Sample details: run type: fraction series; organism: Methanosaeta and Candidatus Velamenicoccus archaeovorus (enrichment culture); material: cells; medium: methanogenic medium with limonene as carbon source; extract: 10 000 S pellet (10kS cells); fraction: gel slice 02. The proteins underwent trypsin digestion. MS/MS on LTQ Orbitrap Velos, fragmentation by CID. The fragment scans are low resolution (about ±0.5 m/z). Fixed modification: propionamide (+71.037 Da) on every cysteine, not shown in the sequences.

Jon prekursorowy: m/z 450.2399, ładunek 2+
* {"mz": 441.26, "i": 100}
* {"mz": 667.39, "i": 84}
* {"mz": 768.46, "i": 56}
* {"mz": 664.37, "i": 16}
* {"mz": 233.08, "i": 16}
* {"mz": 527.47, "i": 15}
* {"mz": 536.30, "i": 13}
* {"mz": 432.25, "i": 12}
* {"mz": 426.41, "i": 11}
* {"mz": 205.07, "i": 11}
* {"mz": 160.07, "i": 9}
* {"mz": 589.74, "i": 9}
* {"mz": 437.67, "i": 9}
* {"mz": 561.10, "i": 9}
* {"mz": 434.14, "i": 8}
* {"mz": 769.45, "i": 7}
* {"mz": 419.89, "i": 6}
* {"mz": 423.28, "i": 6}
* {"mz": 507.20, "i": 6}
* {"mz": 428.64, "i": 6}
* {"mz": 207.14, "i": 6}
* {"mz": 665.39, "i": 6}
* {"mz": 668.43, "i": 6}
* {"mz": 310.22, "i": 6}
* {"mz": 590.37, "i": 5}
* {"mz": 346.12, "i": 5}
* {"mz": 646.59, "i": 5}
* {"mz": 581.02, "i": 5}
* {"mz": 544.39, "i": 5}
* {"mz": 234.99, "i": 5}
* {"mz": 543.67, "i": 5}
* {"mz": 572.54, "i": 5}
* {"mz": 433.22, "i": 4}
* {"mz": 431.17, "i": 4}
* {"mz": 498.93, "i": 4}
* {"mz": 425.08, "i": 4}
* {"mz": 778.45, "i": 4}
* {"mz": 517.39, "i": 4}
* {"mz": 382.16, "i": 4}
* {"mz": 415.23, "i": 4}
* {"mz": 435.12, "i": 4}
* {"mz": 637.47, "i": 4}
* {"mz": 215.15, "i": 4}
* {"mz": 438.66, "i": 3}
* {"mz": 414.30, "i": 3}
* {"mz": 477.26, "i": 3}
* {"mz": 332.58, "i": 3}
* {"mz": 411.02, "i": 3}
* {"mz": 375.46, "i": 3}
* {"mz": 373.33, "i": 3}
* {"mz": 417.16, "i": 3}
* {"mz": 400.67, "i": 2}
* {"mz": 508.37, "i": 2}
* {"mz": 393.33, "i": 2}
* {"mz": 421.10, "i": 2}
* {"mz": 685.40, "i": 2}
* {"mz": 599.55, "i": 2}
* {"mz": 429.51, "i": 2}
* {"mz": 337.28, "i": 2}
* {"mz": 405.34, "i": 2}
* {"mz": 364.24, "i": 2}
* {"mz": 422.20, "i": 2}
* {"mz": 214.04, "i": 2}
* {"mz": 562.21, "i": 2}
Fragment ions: y2 at 310.22, y3 at 423.28, y4 at 536.30, y5 at 667.39, y6 at 768.46, b2 at 233.08, b3 at 364.24, b4 at 477.26, b5 at 590.37, b2-H2O at 215.15, b3-H2O at 346.12, a2 at 205.07, p-H2O²⁺ at 441.26, y5 iso1 at 668.43, y6 iso1 at 769.45
Candidate peptides:
- MTMIIYK, 99%
Chemical formula: C41H70N8O10S2; Monoisotopic mass: 898.4656 Da; Precursor mass error: -0.4 ppm; Explained intensity: 57%; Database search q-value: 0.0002; Order not fixed by the main ion series: Y6-K7